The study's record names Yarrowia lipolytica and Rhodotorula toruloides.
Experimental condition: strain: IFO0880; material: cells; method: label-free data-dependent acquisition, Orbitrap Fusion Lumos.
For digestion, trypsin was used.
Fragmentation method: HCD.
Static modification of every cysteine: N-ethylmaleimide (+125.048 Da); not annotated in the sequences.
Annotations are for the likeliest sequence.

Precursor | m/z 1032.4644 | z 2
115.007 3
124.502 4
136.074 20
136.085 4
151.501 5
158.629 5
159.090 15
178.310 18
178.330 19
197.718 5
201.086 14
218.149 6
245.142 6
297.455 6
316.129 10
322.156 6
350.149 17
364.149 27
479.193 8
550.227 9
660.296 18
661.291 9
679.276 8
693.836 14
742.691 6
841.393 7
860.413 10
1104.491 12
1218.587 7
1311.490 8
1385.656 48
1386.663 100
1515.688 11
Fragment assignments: 218.149 is y2+; 660.296 is y5+; 860.413 is y7+; 1104.491 is y9+; 1385.656 is y12+; 201.086 is b2+; 364.149 is b3+; 550.227 is b4+; 679.276 is b5+; 479.193 is int(EYW); 136.074 is imm(Y); 159.090 is imm(W)
Best candidate: AEYWEPALEDSLDCVAK [99%]
PTMs: only the fixed ones
Elemental formula: C92H134N20O32S
Precursor mass error: -2.5 ppm
Neutral mass: 2062.914 Da
Order taken from the database: A1-E2, P6-L8, E9-D10, S11-L12, D13-V15, A16-K17